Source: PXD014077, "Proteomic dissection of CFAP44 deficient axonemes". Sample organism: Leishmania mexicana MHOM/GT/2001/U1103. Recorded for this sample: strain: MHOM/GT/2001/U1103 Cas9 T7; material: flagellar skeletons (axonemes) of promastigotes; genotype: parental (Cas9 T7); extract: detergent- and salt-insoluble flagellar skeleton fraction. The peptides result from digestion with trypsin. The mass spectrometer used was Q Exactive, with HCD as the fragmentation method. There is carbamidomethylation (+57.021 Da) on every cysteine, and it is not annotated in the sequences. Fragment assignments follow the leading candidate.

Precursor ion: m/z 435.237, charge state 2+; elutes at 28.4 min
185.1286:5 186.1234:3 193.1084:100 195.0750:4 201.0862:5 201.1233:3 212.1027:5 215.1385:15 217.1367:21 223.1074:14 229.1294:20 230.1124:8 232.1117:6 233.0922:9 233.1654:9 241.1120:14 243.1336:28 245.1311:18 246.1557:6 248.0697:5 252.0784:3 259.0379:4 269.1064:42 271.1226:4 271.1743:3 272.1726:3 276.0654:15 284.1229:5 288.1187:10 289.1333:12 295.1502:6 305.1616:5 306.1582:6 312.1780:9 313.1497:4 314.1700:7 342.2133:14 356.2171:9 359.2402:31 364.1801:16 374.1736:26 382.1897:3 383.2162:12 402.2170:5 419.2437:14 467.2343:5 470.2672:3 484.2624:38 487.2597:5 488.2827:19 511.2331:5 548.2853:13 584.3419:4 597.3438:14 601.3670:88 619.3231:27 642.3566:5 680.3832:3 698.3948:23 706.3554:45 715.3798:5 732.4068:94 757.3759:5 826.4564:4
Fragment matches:
246.1557	y2 +AR
359.2402	y3 +L
488.2827	y4 +E
601.3670	y5 +L
732.4068	y6 +M
269.1064	b2 +HM
382.1897	b3 +L
511.2331	b4 +E
229.1294	y2-NH3
342.2133	y3-NH3
470.2672	y4-H2O
584.3419	y5-NH3
715.3798	y6-NH3
364.1801	b3-H2O
241.1120	a2
314.1700	ELA internal
356.2171	LEL internal
374.1736	MLE internal
487.2597	MLEL internal
Rank 1: HMLELAR 99%
Modifications: none
Theoretical neutral mass: 868.4589 Da
Share of listed intensity explained: 42%
Cleavages seen: 5 of 6
Protein match: T-complex protein 1 subunit gamma (LMXM_23_1220, E9AWE0)
Organism: Leishmania mexicana
Precursor neutral mass: 868.459 Da
Stretches of unproven order: A6-R7